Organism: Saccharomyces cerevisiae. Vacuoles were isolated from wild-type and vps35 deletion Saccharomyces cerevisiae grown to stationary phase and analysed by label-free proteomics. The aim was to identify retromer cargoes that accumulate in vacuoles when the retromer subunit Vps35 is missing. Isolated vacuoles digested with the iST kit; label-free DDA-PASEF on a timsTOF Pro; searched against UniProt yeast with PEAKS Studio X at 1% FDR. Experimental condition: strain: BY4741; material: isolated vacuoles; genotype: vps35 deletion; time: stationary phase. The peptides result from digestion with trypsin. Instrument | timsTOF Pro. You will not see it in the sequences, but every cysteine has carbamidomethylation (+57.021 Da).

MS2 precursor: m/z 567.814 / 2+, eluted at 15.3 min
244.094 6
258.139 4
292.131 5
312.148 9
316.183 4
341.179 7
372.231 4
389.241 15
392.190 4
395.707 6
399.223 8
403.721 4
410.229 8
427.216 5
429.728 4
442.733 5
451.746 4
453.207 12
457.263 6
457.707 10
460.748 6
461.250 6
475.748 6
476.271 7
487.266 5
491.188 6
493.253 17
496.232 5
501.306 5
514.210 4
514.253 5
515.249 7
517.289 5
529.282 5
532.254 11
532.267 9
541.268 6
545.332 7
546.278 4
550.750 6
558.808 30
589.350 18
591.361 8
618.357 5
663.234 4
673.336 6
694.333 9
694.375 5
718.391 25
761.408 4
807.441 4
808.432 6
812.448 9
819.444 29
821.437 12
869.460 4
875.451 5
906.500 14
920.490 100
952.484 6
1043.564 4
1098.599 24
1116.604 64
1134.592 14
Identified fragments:
ion	m/z
b3	316.183
y3	389.241
b4-H2O	399.223
y7 2+	410.229
y8-H2O 2+	451.746
y8 2+	460.748
y8 2+ iso1	461.250
y4	476.271
y9 2+	517.289
b5	546.278
precursor-H2O 2+	558.808
y5	589.350
y6	718.391
y7	819.444
y8	920.490
Candidate: TLTTELSLEK [firm]
Modifications: none
Molecular formula: C49H87N11O19
Monoisotopic mass: 1133.6180 Da
Share of listed intensity explained: 40%
Bonds covered: 7 of 9
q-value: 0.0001
Source protein: Vacuolar protein sorting-associated protein 64 (VPS64, Q03944)
Species: Saccharomyces cerevisiae
Residues the ladder does not order: L8-K10